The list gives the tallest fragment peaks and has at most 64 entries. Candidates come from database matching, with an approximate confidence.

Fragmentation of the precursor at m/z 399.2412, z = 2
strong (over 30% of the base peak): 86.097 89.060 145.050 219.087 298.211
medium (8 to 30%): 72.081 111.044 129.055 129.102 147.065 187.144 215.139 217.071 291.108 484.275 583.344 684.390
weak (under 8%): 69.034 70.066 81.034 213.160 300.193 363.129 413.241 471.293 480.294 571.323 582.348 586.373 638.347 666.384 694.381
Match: TLTPSLR[Label:13C(6)15N(4)] (medium); or LTTPSLR[Label:13C(6)15N(4)] (very low)
Precursor neutral mass: 796.468 Da
Peak annotations (first sequence):
Imm-P	70.066
Imm-L/I	86.097
a(2)+	187.144
b(2)+	215.139
y(2)+	298.211
b(4)+	413.241
y(5)+	583.344

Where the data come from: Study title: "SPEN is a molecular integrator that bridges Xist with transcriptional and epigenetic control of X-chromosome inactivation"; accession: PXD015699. Species of origin: Mus musculus. Recorded for this sample: material: nuclear extract; extract: GFP-trap immunoprecipitate. Protease for the digest: trypsin. MS instrument: Q Exactive HF-X | fragmentation: HCD.